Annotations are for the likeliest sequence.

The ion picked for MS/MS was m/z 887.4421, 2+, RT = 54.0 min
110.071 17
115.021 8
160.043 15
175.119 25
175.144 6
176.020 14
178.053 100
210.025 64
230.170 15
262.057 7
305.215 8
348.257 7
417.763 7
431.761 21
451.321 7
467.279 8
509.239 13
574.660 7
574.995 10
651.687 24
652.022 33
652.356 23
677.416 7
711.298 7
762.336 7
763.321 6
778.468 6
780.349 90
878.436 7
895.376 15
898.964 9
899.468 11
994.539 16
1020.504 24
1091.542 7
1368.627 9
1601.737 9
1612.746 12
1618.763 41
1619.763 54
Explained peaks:
y1 175.12
y6 780.35
y7 895.38
y12 1368.63
b4 677.42
b5 778.47
b7 994.54
y6-H2O 762.34
y6-NH3 763.32
prec-H2O++ 878.44
intact tag 305.22
Candidate: (tmtpro)-TGTLTTN(deam)QMSVC(cam)R
Conf.: high, 99%
Competing matches: none in contention
PTMs: a TMTpro tag on the N-terminus, deamidation on N7 and carbamidomethylation on C12
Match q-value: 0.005
Observed mass: 1772.870 Da
Order not fixed by the main ion series: G2-L4, Q8-C12

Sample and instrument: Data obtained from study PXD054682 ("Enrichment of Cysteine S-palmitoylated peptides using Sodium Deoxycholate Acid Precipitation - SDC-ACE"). The study's record names Acyrthosiphon pisum and Mus musculus. The study introduces SDC-ACE, an enrichment method for S-palmitoylated peptides based on their co-precipitation with sodium deoxycholate under acidic conditions. It is applied to mouse brain, to six mouse tissues compared by TMTpro labelling, and to brains of diabetic db/db mice versus wild type. The sample: material: tissue membrane protein fraction (pooled TMT mix of six tissues); tmt channels: kidney, heart, brain, liver, brown adipose tissue, white adipose tissue (2 replicates each), tissue mixture; extract: SDC-ACE enriched de-palmitoylated peptides; method: TMTpro labelling, high pH RP fractionation, Orbitrap Exploris 480, HCD; fraction: high pH fraction 05. Cleavage enzyme: trypsin. Fragmentation type: HCD.